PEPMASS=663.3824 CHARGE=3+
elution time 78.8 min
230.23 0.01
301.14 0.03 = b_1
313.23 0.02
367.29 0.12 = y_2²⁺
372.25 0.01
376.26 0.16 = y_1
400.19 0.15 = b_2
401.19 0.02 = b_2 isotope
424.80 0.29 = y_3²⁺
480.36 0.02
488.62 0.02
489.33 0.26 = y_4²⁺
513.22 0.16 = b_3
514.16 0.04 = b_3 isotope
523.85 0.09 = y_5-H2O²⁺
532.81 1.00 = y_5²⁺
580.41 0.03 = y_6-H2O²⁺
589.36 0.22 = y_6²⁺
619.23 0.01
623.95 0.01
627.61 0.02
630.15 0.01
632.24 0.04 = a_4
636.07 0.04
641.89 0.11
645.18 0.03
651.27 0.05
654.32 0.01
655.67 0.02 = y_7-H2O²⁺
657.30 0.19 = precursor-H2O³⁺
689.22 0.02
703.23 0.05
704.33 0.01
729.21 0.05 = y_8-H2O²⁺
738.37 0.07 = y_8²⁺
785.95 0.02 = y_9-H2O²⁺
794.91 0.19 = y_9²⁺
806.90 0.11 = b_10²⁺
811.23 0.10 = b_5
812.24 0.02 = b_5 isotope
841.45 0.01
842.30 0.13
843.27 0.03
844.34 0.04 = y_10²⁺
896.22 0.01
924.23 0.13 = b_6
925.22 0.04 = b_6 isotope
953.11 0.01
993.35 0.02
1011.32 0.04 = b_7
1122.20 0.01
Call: [TMT6plex]-AVLFC[Trioxidation]LSEDK[TMT6plex]K[TMT6plex], 90%
Elemental formula: C80[13C]12H153N16[15N]3O26S
Theoretical neutral mass: 1987.1268 Da
Error: -0.7 ppm
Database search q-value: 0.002
Measured neutral mass: 1987.125 Da
Order not fixed by the main ion series: F4-C5

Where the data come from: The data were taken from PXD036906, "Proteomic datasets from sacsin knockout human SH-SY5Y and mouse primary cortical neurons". The sample was sourced from Mus musculus. The digesting enzyme was trypsin. The peptide ions were fragmented by CID. Fragment masses are of low resolution, good to about 0.5 m/z.